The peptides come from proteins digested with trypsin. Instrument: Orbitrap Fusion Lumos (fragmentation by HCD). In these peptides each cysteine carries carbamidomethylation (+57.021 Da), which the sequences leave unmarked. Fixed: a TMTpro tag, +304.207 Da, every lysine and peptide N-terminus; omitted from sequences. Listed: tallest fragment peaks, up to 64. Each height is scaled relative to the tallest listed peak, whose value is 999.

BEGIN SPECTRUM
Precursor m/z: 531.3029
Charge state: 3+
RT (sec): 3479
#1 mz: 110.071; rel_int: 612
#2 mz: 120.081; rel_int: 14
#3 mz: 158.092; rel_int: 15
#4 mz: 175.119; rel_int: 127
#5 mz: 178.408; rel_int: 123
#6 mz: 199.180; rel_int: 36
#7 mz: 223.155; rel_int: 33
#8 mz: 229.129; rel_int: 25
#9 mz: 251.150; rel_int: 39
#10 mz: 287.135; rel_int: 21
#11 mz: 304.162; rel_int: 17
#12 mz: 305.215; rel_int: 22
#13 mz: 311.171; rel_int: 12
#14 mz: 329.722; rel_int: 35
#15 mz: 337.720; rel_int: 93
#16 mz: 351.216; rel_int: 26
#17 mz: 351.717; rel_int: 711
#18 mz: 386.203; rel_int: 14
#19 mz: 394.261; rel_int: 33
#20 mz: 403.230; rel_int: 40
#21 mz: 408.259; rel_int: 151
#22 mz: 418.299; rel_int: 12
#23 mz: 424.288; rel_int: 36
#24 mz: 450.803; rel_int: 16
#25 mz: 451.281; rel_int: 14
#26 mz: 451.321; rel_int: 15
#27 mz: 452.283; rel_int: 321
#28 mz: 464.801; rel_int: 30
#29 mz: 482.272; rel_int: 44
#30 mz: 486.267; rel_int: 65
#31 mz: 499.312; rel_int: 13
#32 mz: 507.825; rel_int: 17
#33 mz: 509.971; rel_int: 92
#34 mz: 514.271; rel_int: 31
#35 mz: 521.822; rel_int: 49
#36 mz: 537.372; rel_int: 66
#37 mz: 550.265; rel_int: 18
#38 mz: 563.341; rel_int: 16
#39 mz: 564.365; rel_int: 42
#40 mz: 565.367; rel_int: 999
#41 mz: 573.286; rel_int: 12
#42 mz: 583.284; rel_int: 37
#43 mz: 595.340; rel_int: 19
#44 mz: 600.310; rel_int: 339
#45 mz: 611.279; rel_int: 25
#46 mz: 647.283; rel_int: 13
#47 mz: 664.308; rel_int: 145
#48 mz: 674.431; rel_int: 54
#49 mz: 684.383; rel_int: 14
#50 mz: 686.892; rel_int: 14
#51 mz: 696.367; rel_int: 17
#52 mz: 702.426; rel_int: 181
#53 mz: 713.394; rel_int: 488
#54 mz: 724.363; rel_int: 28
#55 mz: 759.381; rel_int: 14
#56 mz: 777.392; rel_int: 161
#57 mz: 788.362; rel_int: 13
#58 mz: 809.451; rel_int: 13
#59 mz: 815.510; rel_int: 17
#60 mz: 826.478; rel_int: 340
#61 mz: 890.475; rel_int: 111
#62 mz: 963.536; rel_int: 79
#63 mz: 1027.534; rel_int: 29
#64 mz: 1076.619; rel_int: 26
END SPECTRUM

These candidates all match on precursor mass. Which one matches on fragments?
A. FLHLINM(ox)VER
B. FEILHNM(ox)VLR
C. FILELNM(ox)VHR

Answer A: FLHLINM(ox)VER. In terms of matched b and y ions, the counts are 18 for A, 2 for B and 5 for C.

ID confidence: 0.99
Explained peaks: Imm-H 110.07, Imm-F 120.08, y1-17 158.09, y1 175.12, int. LH-28 223.16, int. LH 251.15, y2-17 287.14, y2 304.16, whole tag 305.22, b3(2+) 351.72, y3-17 386.20, y3 403.23, b4(2+) 408.26, a1 424.29, b1 452.28, b5(2+) 464.80, y8-64(2+) 482.27, y4-64 486.27, parent-64(3+) 509.97, y8(2+) 514.27, b6(2+) 521.82, a2 537.37, y4 550.27, b2 565.37, b7(2+) 595.34, y5-64 600.31, y5-17 647.28, y5 664.31, a3 674.43, b3 702.43, y6-64 713.39, y6-18 759.38, y6 777.39, b4 815.51, y7-64 826.48, y7 890.48, y8-64 963.54, y8 1027.53, y9-64 1076.62